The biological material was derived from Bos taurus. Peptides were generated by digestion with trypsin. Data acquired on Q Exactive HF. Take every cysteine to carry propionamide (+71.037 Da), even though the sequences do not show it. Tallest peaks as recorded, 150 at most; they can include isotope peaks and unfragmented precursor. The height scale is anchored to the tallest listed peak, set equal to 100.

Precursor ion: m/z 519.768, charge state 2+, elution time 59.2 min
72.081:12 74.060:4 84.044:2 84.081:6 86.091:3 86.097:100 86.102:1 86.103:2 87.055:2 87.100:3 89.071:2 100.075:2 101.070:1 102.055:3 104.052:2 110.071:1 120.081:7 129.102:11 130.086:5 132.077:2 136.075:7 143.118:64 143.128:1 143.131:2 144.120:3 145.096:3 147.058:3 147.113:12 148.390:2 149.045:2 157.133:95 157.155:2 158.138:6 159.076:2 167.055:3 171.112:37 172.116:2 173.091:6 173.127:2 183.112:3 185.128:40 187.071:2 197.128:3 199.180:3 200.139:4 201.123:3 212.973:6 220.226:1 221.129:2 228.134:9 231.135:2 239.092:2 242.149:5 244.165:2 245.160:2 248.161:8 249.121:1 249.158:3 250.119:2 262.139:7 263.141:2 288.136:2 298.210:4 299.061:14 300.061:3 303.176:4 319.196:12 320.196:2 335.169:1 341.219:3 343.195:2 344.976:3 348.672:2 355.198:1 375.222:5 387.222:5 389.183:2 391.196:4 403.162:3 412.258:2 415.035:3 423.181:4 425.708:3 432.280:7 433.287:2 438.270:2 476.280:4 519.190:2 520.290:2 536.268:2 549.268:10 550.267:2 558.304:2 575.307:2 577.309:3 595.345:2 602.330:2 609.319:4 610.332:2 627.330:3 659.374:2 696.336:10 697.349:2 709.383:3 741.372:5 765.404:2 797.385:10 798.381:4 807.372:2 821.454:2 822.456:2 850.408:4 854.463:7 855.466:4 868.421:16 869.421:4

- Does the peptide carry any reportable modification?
  No, none to report.

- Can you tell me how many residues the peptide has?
  Length: 9 residues.

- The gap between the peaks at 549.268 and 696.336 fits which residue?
  The interval measures 147.068 and matches phenylalanine (F), residue mass 147.068.

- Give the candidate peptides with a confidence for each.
  - GLATFCLDK, 99%

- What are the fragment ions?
  Imm-T = 74.060, Imm-K-NH3 = 84.081, Imm-L/I = 86.097, Imm-F = 120.081, y1-H2O = 129.102, y1-NH3 = 130.086, a2 = 143.118, a2 13C = 144.120, internal AT-CO = 145.096, y1 = 147.113, internal LA-CO = 157.133, internal LA-CO 13C = 158.138, b2 = 171.112, b2 13C = 172.116, internal AT = 173.091, internal LA = 185.128, internal TF-CO = 221.129, b3 = 242.149, internal TF = 249.121, y2 = 262.139, y2 13C = 263.141, internal CL = 288.136, b4 = 343.195, y5(2+) = 348.672, y3 = 375.222, internal CLD = 403.162, y7-H2O(2+) = 425.708, y4 = 549.268, y4 13C = 550.267, y5 = 696.336, y6 = 797.385, y6 13C = 798.381, y7-H2O = 850.408, y7 = 868.421, y7 13C = 869.421

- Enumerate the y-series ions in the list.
  y1, y2, y3, y4, y5, y6 and y7.

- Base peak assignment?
  The ion Imm-L/I gives the peak at m/z 86.097; it corresponds to the immonium ion of leucine or isoleucine.

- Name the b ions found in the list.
  b2, b3 and b4.